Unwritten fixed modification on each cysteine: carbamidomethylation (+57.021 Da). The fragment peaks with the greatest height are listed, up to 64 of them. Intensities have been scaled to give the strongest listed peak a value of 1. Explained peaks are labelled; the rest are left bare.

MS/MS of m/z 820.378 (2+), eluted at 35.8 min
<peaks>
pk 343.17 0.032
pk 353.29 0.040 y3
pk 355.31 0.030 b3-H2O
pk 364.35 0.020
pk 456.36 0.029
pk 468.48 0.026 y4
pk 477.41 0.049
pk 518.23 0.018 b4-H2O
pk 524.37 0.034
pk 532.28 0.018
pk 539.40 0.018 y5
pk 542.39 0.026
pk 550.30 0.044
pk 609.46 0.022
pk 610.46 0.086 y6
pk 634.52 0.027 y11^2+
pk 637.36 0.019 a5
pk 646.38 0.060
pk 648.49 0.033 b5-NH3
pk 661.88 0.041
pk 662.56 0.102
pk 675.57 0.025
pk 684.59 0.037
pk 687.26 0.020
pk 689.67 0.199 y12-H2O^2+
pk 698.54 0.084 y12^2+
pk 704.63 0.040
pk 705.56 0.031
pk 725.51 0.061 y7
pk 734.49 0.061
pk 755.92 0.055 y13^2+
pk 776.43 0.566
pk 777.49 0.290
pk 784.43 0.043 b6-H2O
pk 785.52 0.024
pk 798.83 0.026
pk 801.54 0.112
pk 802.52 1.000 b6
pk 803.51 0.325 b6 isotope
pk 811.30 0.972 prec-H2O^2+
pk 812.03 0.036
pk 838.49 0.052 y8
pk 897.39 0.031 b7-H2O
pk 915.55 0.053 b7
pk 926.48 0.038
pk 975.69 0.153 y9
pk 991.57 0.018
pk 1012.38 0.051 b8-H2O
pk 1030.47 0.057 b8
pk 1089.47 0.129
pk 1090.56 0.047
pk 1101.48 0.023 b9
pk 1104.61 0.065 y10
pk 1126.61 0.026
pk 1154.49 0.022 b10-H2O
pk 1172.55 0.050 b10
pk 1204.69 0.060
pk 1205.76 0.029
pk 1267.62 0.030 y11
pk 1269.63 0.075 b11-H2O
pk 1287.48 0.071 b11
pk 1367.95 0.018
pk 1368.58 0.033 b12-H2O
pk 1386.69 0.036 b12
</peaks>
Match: EDQYEHLDAADVTK(+6.02)
ID confidence: 99%
Mods: a heavy SILAC label on K14 | Elemental formula: C63[13C]6H104N18O28 | Protein: Heat shock 70 kDa protein 4 (Hspa4, Q61316) | Taxon: Mus musculus

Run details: The sample under study is from Mus musculus. Recorded for this sample: strain: TtT/GF; material: cultured cells; silac mix: vehicle (light) and TGFβ (heavy); fraction: fraction 2. The proteins underwent trypsin digestion. The mass spectrometer was LTQ Orbitrap. Fragment tolerance: 0.5 m/z.